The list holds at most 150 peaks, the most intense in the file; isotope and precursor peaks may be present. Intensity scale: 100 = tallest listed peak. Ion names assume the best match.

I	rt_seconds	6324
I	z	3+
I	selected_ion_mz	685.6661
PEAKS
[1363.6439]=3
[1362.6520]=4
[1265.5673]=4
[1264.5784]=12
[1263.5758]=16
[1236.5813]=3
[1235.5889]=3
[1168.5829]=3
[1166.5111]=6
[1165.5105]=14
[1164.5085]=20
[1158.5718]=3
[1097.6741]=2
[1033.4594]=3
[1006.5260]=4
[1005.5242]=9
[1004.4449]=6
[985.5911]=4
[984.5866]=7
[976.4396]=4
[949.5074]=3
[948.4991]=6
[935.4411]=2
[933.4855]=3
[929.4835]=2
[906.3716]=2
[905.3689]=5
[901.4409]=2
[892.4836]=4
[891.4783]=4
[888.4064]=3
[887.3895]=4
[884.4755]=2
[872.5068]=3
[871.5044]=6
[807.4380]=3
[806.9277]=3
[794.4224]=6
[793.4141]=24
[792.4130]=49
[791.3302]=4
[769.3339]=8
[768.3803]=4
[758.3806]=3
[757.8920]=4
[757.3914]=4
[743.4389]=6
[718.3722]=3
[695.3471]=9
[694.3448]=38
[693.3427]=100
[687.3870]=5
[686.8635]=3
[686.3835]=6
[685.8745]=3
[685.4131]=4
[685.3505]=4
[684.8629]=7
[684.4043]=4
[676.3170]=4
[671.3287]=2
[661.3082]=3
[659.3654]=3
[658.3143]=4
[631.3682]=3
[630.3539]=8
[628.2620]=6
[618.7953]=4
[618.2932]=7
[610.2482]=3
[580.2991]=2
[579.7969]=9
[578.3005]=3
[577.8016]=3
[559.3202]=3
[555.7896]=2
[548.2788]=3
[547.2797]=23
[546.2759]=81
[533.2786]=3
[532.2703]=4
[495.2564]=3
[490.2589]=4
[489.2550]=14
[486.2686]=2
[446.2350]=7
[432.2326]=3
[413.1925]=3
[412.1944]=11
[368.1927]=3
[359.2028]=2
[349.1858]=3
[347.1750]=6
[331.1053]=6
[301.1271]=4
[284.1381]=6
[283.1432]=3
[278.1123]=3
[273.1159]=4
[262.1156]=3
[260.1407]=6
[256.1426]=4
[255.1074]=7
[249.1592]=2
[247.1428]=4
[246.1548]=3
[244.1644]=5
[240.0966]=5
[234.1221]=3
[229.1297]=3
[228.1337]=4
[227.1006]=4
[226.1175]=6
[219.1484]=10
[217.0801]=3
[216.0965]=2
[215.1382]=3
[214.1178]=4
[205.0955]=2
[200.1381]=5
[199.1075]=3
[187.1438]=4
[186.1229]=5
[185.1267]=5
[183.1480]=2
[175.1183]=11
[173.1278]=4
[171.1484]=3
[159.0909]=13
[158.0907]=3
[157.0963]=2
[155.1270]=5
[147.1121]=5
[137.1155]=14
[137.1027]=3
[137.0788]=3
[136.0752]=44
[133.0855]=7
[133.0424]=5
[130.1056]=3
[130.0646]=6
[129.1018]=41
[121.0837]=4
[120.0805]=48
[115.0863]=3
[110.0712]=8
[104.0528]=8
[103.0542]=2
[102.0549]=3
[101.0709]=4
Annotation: 175.1183 y1 +R, 246.1548 y2 +A, 432.2326 y3 +W, 489.2550 y4 +G, 546.2759 y5 +G, 693.3427 y6 +F, 347.1750 y6 2+, 792.4130 y7 +V, 891.4783 y8 +V, 948.4991 y9 +G, 1005.5242 y10 +G, 1168.5829 y11 +Y, 260.1407 b2 +MK, 671.3287 b5 +PWQ, 1164.5085 b10, 1263.5758 b11 +V, 1362.6520 b12 +V, 158.0907 y1-NH3, 229.1297 y2-NH3, 676.3170 y6-NH3, 1235.5889 a11, 129.1018 internal GV-CO, 157.0963 internal GV, 205.0955 internal FG, 214.1178 internal GGV, 216.0965 internal QS, 217.0801 internal SE, 219.1484 internal VF-CO, 247.1428 internal VF, 256.1426 internal PW-CO, 262.1156 internal FGG, 278.1123 internal YGG, 284.1381 internal PW, 301.1271 internal GGW, 412.1944 internal PWQ, 791.3302 internal PWQSEY, 101.0709 imm. Q, 102.0549 imm. E, 104.0528 imm. M, 120.0805 imm. F, 136.0752 imm. Y, 159.0909 imm. W, 121.0837 imm. F isotope, 130.1056 internal GV-CO isotope, 137.0788 imm. Y isotope, 490.2589 y4 isotope, 547.2797 y5 isotope, 548.2788 y5 2nd isotope, 694.3448 y6 isotope, 695.3471 y6 2nd isotope, 793.4141 y7 isotope, 794.4224 y7 2nd isotope, 892.4836 y8 isotope, 949.5074 y9 isotope, 1006.5260 y10 isotope, 1165.5105 b10 isotope, 1166.5111 b10 2nd isotope, 1264.5784 b11 isotope, 1363.6439 b12 isotope
First choice: MKPWQSEYGGVVFGGWAR (99%)
Mods: none; Theoretical neutral mass: 2053.9833 Da; Explained intensity: 66%; From protein: RNA helicase aquarius (AQR, O60306); Location: 492-509; Taxon: Homo sapiens; Observed mass: 2053.976 Da; Stretches of unproven order: M1-K2, P3-Q5, S6-E7

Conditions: The sample was obtained from Homo sapiens. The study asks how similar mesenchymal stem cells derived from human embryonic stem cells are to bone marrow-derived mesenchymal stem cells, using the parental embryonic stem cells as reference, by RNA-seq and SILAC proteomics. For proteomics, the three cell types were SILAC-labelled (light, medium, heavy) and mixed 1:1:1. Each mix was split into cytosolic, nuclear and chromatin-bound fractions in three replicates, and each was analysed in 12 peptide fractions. The sample: material: cultured cells; method: SILAC triplex (light, medium, heavy), Q Exactive HCD DDA; mixed cell types: embryonic stem cells, embryonic stem cell-derived MSC, bone marrow-derived MSC; extract: chromatin-bound protein fraction; fraction: 11. The peptides come from proteins digested with trypsin. Method used for fragmentation: HCD.